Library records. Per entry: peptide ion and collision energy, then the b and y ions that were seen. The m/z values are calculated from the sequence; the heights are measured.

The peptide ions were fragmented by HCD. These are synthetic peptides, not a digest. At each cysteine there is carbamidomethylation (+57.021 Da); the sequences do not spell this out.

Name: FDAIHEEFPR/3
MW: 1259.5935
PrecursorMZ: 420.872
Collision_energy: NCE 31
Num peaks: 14
175.119 5 y1
263.103 8 b2
272.172 11 y2
334.140 2 b3
407.696 100 y6++
419.240 15 y3
464.238 10 y7++
499.756 10 y8++
548.283 29 y4
557.270 25 y9++
677.325 59 y5
814.384 45 y6
842.368 1 b7
927.468 4 y7

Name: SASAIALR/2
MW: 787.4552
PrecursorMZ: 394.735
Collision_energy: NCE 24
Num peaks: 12
159.076 40 b2
175.119 4 y1
236.666 5 y4++
246.108 7 b3
288.203 5 y2
315.700 3 y6++
317.146 4 b4
359.240 32 y3
472.324 43 y4
543.361 26 y5
630.393 100 y6
701.430 3 y7

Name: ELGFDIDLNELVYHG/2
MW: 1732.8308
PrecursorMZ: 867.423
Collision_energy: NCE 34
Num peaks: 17
213.098 100 y2
243.134 38 b2
300.155 32 b3
376.162 99 y3
475.230 40 y4
562.251 8 b5
588.314 25 y5
675.335 2 b6
717.357 13 y6
790.362 2 b7
831.400 32 y7
944.484 26 y8
1059.510 55 y9
1172.595 22 y10
1287.622 29 y11
1434.690 5 y12
1491.711 16 y13

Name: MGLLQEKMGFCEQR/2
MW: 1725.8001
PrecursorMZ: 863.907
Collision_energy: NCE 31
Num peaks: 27
175.119 16 y1
189.069 24 b2
302.153 88 b3
303.178 25 y2
415.237 17 b4
432.220 3 y3
528.242 6 y8++
543.296 10 b5
592.251 19 y4
592.763 6 y9++
656.792 15 y10++
672.339 10 b6
713.334 39 y11++
739.319 14 y5
769.876 16 y12++
796.341 87 y6
798.387 22 y13++
800.433 8 b7
927.381 100 y7
931.474 18 b8
988.495 5 b9
1055.476 73 y8
1135.564 5 b10
1184.519 80 y9
1312.577 55 y10
1424.637 3 b12
1425.661 13 y11

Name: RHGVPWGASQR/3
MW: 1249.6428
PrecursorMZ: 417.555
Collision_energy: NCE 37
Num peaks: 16
147.587 10 b2++
175.119 23 y1
176.098 7 b3++
225.632 5 b4++
294.167 6 b2
303.178 5 y2
351.189 36 b3
390.210 15 y3
395.709 2 b7++
401.204 2 y7++
450.257 94 b4
461.247 12 y4
518.268 100 y5
547.310 1 b5
704.347 43 y6
801.400 9 y7

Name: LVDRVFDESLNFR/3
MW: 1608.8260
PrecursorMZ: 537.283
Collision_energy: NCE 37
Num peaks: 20
175.119 24 y1
213.160 10 b2
242.648 3 b4++
322.187 16 y2
436.230 51 y3
484.288 17 b4
549.314 35 y4
583.356 10 b5
636.346 60 y5
641.831 43 y10++
699.344 100 y11++
730.425 6 b6
748.878 67 y12++
765.389 44 y6
845.452 36 b7
880.416 23 y7
974.494 11 b8
1027.484 15 y8
1061.526 9 b9
1126.553 9 y9

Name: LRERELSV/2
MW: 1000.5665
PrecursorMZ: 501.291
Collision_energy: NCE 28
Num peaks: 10
118.086 36 y1
205.118 100 y2
270.192 10 b2
278.172 25 b4++
342.693 89 b5++
399.235 49 b3
442.751 51 b7++
444.749 22 y7++
603.346 28 y5
732.389 74 y6

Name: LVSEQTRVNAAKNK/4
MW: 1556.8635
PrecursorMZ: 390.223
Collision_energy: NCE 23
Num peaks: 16
147.113 1 y1
213.160 12 b2
261.156 2 y2
377.219 4 y10+++
389.251 1 y3
420.234 4 y11+++
449.244 100 y12+++
450.772 4 y8++
460.288 2 y4
482.267 24 y13+++
501.296 18 y9++
531.325 2 y5
565.325 59 y10++
629.847 14 y11++
645.368 2 y6
673.363 22 y12++

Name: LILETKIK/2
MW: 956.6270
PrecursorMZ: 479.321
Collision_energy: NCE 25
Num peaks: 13
147.113 6 y1
227.175 83 b2
260.197 3 y2
340.259 6 b3
366.237 27 y6++
388.292 2 y3
422.779 14 y7++
469.302 2 b4
489.340 12 y4
618.382 19 y5
731.466 100 y6
811.529 2 b7
844.550 7 y7

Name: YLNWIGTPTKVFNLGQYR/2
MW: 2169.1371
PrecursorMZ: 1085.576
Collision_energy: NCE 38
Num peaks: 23
175.119 12 y1
277.155 59 b2
338.182 6 y2
391.198 100 b3
466.241 2 y3
523.262 20 y4
562.814 3 y9++
577.277 16 b4
613.338 1 y10++
636.346 11 y5
661.864 8 y11++
690.361 2 b5
750.389 16 y6
797.441 4 y14++
890.481 2 y15++
897.458 39 y7
996.526 28 y8
1124.621 13 y9
1225.669 9 y10
1322.722 82 y11
1423.769 8 y12
1480.791 60 y13
1593.875 15 y14

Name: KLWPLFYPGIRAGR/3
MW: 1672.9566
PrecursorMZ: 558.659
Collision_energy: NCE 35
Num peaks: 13
175.119 3 y1
242.186 4 b2
363.722 4 y7++
428.266 8 b3
445.254 4 y8++
518.788 12 y9++
575.330 10 y10++
623.856 100 y11++
716.896 25 y12++
726.437 6 y7
773.438 7 y13++
889.500 2 y8
1036.569 2 y9